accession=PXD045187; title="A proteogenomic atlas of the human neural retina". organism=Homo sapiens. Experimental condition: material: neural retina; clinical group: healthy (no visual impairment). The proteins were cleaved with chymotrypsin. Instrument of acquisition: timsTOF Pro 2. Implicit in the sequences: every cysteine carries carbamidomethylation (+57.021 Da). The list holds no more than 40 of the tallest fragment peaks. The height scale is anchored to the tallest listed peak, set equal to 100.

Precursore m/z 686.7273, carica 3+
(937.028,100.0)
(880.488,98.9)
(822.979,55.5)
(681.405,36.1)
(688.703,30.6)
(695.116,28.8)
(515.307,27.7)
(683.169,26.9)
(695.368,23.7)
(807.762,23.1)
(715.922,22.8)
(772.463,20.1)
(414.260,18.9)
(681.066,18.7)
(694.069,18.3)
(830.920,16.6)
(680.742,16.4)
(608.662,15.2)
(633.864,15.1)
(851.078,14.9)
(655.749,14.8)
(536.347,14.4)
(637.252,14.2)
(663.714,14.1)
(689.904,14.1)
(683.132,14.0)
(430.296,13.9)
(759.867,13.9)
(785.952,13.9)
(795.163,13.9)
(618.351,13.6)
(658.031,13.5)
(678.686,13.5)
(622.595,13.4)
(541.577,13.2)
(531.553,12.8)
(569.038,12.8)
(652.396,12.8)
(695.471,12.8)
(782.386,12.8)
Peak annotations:
y12++	715.922
y13++ +I	772.463
y14++ +T	822.979
y15++ +D	880.488
y16++ +I	937.028
b5	515.307
b14++	785.952
precursor-H2O+++	680.742
precursor-NH3+++	681.066
precursor-NH3+++ 13C	681.405
Interpretation: GKIDTIEIITDRQSGKKR [fairly confident, 90%]
Modifications: none
Calculated monoisotopic mass: 2057.1593 Da
Precursor mass error: +0.4 ppm
Intensity explained: 46%
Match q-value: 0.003
Source protein: Heterogeneous nuclear ribonucleoproteins A2/B1 (HNRNPA2B1, P22626)
Species: Homo sapiens
Precursor neutral mass: 2057.160 Da
Stretches of unproven order: G1-K2, E7-S14, G15-R18